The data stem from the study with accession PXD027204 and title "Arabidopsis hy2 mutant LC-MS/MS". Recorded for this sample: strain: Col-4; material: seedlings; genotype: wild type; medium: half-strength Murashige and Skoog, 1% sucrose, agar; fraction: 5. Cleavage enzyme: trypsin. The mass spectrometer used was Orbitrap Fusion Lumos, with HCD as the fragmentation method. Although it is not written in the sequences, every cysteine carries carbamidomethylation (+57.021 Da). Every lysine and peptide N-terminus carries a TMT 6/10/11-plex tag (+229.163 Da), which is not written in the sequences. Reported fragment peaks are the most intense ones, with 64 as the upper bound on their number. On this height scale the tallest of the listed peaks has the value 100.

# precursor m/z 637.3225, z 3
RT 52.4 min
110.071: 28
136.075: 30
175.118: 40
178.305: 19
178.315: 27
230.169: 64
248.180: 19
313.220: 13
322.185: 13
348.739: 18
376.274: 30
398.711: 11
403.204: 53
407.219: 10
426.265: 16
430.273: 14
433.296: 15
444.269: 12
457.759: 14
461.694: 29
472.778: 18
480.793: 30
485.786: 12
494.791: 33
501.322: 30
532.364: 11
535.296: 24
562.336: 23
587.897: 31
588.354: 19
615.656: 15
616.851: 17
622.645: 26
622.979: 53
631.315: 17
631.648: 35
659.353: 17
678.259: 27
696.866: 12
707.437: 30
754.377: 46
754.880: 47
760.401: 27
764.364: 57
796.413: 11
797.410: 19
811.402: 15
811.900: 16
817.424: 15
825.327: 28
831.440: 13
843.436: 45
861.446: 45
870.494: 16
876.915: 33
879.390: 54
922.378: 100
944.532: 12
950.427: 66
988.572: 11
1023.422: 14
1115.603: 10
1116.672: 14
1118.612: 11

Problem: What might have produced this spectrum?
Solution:
1. GRPLAYTPFCDNNR, high

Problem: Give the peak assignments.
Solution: 136.08 (Y immonium); 175.12 (y1); 230.17 (cleaved tag); 403.20 (y3); 426.27 (b2-NH3); 444.27 (b6++); 461.69 (y7++); 485.79 (b7-H2O++); 494.79 (b7++); 616.85 (b9++); 631.32 (p-H2O+++); 631.65 (p-NH3+++); 678.26 (y5); 696.87 (b10++); 707.44 (b5-NH3); 754.38 (b11++); 754.88 (b11++ isotope); 811.40 (b12++); 811.90 (b12++ isotope); 825.33 (y6); 870.49 (b6-NH3); 922.38 (y7); 988.57 (b7); 1023.42 (y8)

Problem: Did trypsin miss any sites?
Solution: None were missed.

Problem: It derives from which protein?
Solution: UDP-glucose:glycoprotein glucosyltransferase (UGGT, Q0WL80), residues 1422 to 1435 (other genes whose proteins hold it: 5).

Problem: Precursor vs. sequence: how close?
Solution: With a calculated m/z of 637.3229, the error comes to -0.6 ppm.